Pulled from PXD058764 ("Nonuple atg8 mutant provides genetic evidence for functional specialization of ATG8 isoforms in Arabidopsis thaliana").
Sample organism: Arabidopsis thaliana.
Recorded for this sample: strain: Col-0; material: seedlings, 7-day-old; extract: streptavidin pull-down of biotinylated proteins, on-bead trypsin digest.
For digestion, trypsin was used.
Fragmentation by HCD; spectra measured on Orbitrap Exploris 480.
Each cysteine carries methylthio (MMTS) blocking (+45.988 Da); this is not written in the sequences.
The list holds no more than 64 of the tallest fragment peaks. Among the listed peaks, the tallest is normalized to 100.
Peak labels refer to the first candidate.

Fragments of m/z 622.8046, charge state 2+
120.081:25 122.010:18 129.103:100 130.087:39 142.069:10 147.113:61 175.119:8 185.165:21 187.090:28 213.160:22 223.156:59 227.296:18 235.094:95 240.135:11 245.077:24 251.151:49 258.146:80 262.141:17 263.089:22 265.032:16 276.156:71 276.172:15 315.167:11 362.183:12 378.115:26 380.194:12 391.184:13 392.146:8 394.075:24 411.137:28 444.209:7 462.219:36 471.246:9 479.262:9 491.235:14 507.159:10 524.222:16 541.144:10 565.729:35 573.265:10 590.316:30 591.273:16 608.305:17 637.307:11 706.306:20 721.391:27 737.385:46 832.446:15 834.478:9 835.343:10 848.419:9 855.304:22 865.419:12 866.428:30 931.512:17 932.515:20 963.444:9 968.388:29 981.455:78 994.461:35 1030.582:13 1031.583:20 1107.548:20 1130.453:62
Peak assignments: 147.113 [y1 +K] | 262.141 [y2 +D] | 411.137 [y3 +C] | 524.222 [y4 +L] | 637.307 [y5 +L] | 865.419 [y7 +VQ(deam)] | 994.461 [y8 +E] | 1107.548 [y9 +L] | 251.151 [b2 +HL] | 380.194 [b3 +E] | 479.262 [b4 +V] | 608.305 [b5 +Q(deam)] | 721.391 [b6 +L] | 834.478 [b7 +L] | 129.103 [y1-H2O] | 130.087 [y1-NH3] | 362.183 [b3-H2O] | 591.273 [b5-NH3] | 223.156 [a2] | 378.115 [internal LCD] | 471.246 [internal LEVQ(deam)]
Match: HLEVQ(deam)LLCDK (0.99)
Elemental formula: C53H89N13O17S2
Theoretical neutral mass: 1243.5941 Da
Matched intensity: 35%
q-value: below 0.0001
Neutral mass: 1243.595 Da
Order not shown by the fragments: none